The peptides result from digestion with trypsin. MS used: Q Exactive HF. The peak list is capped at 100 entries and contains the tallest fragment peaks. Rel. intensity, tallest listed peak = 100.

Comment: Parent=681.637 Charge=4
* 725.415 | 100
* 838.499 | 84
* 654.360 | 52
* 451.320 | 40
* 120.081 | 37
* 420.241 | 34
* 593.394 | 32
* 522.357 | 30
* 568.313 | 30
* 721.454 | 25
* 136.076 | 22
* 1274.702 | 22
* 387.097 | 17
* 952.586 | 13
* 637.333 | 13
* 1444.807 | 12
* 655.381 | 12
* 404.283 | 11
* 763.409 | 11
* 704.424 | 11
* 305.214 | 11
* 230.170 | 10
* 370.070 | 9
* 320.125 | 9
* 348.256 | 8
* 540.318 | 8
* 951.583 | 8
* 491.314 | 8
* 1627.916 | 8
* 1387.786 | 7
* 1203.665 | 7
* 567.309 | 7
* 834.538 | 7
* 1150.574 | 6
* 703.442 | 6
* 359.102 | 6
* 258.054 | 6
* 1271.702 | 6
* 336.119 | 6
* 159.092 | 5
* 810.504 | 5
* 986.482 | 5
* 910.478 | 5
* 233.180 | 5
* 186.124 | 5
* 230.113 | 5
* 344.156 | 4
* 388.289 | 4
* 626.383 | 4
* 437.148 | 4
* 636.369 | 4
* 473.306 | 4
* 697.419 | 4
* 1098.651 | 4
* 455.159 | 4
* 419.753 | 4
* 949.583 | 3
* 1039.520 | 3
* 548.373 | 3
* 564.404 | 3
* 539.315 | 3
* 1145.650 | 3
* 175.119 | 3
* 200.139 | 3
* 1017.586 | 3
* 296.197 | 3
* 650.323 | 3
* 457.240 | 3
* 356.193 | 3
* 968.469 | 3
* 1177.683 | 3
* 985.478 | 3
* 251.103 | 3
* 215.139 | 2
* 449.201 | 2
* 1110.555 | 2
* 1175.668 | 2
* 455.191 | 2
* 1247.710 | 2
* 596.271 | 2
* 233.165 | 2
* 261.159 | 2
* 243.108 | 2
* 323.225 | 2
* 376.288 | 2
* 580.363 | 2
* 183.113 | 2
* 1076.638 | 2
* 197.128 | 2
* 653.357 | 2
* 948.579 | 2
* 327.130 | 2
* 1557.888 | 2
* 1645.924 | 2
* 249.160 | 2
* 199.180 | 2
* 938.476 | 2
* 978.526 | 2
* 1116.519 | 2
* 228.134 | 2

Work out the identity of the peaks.
120.081 immonium F, 136.076 immonium Y, 197.128 int LT-H2O, 200.139 int NI-CO, 215.139 int LT, 228.134 int NI, 230.113 int TQ, 233.165 int LF-CO, 243.108 int QN, 251.103 int SY, 261.159 int LF, 305.214 cleaved tag, 320.125 int FGD, 336.119 int GDY, 344.156 int TQN, 356.193 int QNI, 376.288 a1, 404.283 b1, 449.201 int GDYL, 451.320 y1, 457.240 int LTQN, 473.306 b2-H2O, 491.314 b2, 522.357 y2, 593.394 y3, 626.383 a3, 636.369 b3-H2O, 697.419 a4, 703.442 y4-H2O, 704.424 y4-NH3, 721.454 y4, 725.415 b4, 810.504 a5, 834.538 y5, 838.499 b5, 948.579 y6, 951.583 b6, 1076.638 y7, 1098.651 b7, 1177.683 y8

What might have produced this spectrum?
  [TMTpro]-VSYALLFGDYLTQNIQAAK[TMTpro]	99%

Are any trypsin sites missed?
The peptide contains none.

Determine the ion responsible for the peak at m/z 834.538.
Identity of m/z 834.538: y5 - the last 5 residues (IQAAK), charge 1+.

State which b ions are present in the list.
b1, b2, b4, b5, b6 and b7.